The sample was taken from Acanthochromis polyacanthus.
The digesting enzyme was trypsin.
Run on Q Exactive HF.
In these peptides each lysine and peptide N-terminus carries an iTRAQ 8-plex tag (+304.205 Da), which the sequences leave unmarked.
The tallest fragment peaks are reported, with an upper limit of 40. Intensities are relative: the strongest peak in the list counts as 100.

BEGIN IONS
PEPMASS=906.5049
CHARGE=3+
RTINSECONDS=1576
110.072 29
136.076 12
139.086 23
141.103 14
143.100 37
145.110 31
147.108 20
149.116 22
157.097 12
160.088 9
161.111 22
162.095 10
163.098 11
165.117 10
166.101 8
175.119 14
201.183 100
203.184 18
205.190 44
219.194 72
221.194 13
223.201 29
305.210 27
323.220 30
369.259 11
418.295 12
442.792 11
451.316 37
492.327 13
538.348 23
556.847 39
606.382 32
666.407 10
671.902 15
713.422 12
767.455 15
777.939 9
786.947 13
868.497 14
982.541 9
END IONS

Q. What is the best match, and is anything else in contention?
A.
1) KFVEVMTEYNTTQSK | 99%

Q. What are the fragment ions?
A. 136.076 = immonium Y, 305.210 = whole tag, 369.259 = b1++, 442.792 = b2++, 451.316 = y1, 492.327 = b3++, 538.348 = y2, 556.847 = b4++, 606.382 = b5++, 666.407 = y3, 671.902 = b6++, 713.422 = b7-H2O++, 767.455 = y4, 777.939 = b8-H2O++, 786.947 = b8++, 868.497 = y5, 982.541 = y6

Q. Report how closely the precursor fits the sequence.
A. Error +2.0 ppm vs. calculated m/z 906.5031.